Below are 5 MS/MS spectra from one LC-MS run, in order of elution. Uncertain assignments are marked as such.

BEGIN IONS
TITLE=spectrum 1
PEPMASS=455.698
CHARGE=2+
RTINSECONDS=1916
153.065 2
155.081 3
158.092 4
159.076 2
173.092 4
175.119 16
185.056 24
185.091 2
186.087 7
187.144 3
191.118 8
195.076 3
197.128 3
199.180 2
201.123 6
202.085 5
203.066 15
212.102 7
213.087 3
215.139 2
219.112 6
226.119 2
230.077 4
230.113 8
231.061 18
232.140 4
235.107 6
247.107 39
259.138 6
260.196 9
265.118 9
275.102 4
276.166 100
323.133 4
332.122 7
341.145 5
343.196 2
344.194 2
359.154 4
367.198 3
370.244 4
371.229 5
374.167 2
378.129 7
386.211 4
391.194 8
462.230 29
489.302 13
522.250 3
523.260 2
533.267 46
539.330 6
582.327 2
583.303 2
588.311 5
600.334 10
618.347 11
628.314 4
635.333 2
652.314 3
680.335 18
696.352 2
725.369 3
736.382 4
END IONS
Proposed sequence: DDFAADTR
Posterior probability: 95%
Alternatives: nothing close
Intensity explained: 52%; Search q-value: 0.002; Measured neutral mass: 909.381 Da
Ions assigned: 158.092 is y1-NH3, 175.119 is y1, 191.118 is int. FA-CO, 203.066 is a2, 219.112 is int. FA, 231.061 is b2, 259.138 is y2-NH3, 276.166 is y2, 359.154 is int. AADT, 374.167 is y3-NH3, 378.129 is b3, 391.194 is y3, 462.230 is y4, 533.267 is y5, 680.335 is y6

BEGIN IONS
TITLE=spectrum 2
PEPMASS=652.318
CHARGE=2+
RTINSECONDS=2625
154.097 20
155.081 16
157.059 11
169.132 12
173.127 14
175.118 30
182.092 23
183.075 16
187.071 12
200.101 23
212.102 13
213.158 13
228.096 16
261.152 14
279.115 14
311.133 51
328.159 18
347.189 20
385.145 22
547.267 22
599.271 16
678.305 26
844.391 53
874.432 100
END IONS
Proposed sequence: no reliable match
Measured neutral mass: 1302.621 Da

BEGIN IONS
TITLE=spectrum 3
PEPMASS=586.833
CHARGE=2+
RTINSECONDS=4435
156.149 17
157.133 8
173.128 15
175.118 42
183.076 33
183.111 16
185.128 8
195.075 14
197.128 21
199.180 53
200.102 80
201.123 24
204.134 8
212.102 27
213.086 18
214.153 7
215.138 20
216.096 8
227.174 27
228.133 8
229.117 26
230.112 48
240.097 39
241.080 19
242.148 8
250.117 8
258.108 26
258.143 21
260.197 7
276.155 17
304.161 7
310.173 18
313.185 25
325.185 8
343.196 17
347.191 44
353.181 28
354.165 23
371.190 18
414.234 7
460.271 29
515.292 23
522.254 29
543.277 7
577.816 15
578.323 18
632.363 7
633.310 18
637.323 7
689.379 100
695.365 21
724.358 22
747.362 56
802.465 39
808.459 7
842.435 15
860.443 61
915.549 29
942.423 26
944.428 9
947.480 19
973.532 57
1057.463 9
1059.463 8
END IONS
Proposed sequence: no confident match
Measured neutral mass: 1171.651 Da

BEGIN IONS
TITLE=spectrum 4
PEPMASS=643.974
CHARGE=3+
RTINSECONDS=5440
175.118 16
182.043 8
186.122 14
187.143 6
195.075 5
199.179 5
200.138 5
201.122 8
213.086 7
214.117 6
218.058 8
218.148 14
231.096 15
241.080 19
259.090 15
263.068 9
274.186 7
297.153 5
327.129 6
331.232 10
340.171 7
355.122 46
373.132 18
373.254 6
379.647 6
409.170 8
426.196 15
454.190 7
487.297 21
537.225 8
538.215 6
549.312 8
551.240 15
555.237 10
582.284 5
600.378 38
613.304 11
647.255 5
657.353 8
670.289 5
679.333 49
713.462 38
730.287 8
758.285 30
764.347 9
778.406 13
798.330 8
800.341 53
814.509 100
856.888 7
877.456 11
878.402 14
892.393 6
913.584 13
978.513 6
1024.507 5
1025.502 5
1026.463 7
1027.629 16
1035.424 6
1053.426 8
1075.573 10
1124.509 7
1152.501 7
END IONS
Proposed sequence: unassigned
Measured neutral mass: 1928.900 Da

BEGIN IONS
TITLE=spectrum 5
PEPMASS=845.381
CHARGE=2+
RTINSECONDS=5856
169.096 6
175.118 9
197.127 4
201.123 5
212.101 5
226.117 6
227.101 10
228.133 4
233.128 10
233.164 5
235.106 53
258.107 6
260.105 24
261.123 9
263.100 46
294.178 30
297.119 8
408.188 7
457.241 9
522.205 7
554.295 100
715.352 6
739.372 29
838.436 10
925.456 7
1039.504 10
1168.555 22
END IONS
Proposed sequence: DFM[Oxidation]QENAVGQPYFK
Posterior probability: 90%
Alternatives: nothing close
Intensity explained: 71%; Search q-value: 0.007; Measured neutral mass: 1688.747 Da
Ions assigned: 226.117 is int. QP, 228.133 is int. AVG, 233.128 is int. PY-CO, 235.106 is a2, 258.107 is int. QE, 261.123 is int. PY, 263.100 is b2, 294.178 is y2, 408.188 is int. PYF, 457.241 is y3, 554.295 is y4, 739.372 is y6, 838.436 is y7

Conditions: Enzyme: trypsin. The mass spectrometer was Q Exactive.